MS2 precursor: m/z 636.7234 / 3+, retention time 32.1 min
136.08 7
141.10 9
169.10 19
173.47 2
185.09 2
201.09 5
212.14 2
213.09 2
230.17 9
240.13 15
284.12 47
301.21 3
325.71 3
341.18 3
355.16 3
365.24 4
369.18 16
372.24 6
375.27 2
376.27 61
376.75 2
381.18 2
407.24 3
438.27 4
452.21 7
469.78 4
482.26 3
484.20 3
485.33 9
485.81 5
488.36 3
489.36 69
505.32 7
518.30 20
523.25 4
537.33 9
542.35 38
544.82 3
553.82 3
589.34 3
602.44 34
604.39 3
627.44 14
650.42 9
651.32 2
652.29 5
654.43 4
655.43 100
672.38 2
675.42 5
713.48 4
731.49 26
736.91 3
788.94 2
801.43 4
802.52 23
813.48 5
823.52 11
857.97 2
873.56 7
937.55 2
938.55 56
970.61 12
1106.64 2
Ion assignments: y1 = 376.27 | y2 = 489.36 | y3 = 602.44 | y4 = 731.49 | y5 = 802.52 | y6 = 873.56 | y7 = 970.61 | y7^2 = 485.81 | b1 = 301.21 | b2 = 372.24 | b3 = 485.33 | b4 = 542.35 | b5 = 655.43 | b7 = 823.52 | b8 = 938.55 | b10 = 1106.64 | y4-18 = 713.48 | a5 = 627.44 | int PA-28 = 141.10 | int PA = 169.10 | int DP-28 = 185.09 | int AE = 201.09 | int DP = 213.09 | int PAA = 240.13 | int PAD = 284.12 | int ADPA = 355.16 | int PAAE = 369.18 | int PADP = 381.18 | int PADPA = 452.21 | int PAAEL = 482.26 | int PADPAA = 523.25 | whole tag = 230.17
Top hit: [TMT6plex]-AALGLPADPAAELLK[TMT6plex] 99%
Mods: a TMT 6/10/11-plex tag on the N-terminus and a TMT 6/10/11-plex tag on K15 | Error: -0.7 ppm | Bonds covered: 13 of 14 | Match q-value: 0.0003 | Protein: Eukaryotic translation initiation factor 3 subunit B (PRT1, G0RXS6) | Protein positions: 701-715 | Species: Chaetomium thermophilum

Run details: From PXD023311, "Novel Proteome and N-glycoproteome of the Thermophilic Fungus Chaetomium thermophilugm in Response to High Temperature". The sample is from Thermochaetoides thermophila. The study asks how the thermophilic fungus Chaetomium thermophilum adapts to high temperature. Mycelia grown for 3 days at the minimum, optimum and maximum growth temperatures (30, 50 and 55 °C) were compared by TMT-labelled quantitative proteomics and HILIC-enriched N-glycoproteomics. The peptides result from digestion with trypsin. Acquisition details: instrument Q Exactive Plus, fragmentation HCD.